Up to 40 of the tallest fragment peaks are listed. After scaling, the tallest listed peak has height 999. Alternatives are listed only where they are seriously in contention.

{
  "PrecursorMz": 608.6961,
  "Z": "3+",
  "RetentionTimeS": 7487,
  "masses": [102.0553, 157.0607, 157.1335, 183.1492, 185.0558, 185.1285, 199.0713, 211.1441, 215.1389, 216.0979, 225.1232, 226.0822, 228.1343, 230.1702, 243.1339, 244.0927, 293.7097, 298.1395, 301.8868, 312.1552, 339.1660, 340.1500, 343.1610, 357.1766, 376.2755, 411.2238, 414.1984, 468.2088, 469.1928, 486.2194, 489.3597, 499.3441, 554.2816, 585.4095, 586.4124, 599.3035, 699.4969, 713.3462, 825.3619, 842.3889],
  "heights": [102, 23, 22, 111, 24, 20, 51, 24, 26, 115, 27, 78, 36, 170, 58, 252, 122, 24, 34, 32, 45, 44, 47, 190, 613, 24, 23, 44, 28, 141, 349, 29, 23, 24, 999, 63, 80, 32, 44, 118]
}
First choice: NELELNEVALLPLK[TMT6plex]
Confidence: high, 99%
Elemental formula: C80[13C]4H143N18[15N]O25
Monoisotopic mass: 1823.0607 Da
Error: +3.2 ppm
Matched intensity: 93%
Bonds covered: 10 of 13
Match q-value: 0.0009
Observed mass: 1823.066 Da
Order not shown by the fragments: N1-E2, V8-L10
Interpreted peaks: imm E (102.0553) | internal-AL-CO (157.1335) | internal-LP-CO (183.1492) | internal-AL (185.1285) | internal-LP (211.1441) | internal-EL-CO (215.1389) | a2+ (216.0979) | internal-EL-H2O (225.1232) | b2-H2O+ (226.0822) | internal-LN (228.1343) | whole tag (230.1702) | internal-EL (243.1339) | b2+ (244.0927) | y3++ (293.7097) | b3-H2O+ (339.1660) | b3-NH3+ (340.1500) | internal-NEV (343.1610) | b3+ (357.1766) | y1+ (376.2755) | internal-NEVA (414.1984) | b4-H2O+ (468.2088) | b4-NH3+ (469.1928) | b4+ (486.2194) | y2+ (489.3597) | y3+ (586.4124) | b5+ (599.3035) | y4+ (699.4969) | b6+ (713.3462) | b7-NH3+ (825.3619) | b7+ (842.3889)

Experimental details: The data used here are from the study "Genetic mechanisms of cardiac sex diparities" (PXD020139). The sample originates from Mus musculus. Hearts lysed with or without subcellular fractionation, reduced (TCEP), alkylated (CAM), methanol/chloroform precipitated, trypsin digested, TMT 10-plex labelled (adult) or label-free (e9.5), StageTip or high-pH reversed-phase fractionated into 10 fractions, LC-MS/MS on Q Exactive HF. Cleavage enzyme: trypsin. Fragmentation: HCD; instrument: Q Exactive HF.